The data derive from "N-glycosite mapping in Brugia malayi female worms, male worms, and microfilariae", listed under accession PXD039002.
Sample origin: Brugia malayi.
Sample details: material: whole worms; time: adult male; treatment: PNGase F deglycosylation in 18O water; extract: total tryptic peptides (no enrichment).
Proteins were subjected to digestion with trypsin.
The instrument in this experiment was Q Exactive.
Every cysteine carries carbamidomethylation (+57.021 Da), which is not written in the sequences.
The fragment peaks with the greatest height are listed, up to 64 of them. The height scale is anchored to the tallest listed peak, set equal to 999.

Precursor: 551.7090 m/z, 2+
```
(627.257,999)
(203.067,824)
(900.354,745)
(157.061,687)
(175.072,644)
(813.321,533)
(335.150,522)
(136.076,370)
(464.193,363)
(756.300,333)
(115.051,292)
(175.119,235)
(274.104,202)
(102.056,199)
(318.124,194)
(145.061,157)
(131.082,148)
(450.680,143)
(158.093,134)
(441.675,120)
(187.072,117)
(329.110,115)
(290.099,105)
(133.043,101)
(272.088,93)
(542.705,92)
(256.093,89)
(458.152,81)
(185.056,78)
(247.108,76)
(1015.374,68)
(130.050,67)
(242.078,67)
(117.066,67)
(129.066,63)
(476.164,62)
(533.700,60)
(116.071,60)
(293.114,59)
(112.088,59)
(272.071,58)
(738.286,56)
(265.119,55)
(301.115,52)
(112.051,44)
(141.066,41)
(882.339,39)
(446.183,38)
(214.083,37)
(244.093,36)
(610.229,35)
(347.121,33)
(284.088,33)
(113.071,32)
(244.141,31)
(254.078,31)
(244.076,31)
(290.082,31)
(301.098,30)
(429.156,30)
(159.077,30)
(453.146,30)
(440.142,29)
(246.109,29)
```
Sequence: SDSGEYECR
Certainty: very strong, 99%
Mods: only the fixed ones
Monoisotopic mass: 1101.4033 Da
Share of listed intensity explained: 81%
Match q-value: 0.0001
From protein: UNC-52/Perlecan, putative (Bm8494, A0A4E9FES7)
Neutral mass: 1101.403 Da
Order not fixed by the main ion series: none
Ions assigned: y(1) 175.119, y(2) 335.150, y(3) 464.193, y(4) 627.257, y(5) 756.300, y(6) 813.321, y(7) 900.354, y(7)^2 450.680, y(8) 1015.374, b(2) 203.067, b(3) 290.099, b(4) 347.121, b(5) 476.164, y(1)-NH3 158.093, y(2)-NH3 318.124, y(3)-H2O 446.183, y(4)-NH3 610.229, y(5)-H2O 738.286, y(7)-H2O 882.339, y(7)-H2O^2 441.675, b(2)-H2O 185.056, b(3)-H2O 272.088, b(4)-H2O 329.110, b(5)-H2O 458.152, a(2) 175.072, prec-H2O^2 542.705, SG-CO internal 117.066, SG internal 145.061, GE-CO internal 159.077, GE internal 187.072, SGE-H2O internal 256.093, EY-CO internal 265.119, EC-H2O internal 272.071, SGE internal 274.104, EC internal 290.082, EY internal 293.114, YEC internal 453.146, imm(E) 102.056, imm(R-NH3) 112.088, imm(C(cam)) 133.043, imm(Y) 136.076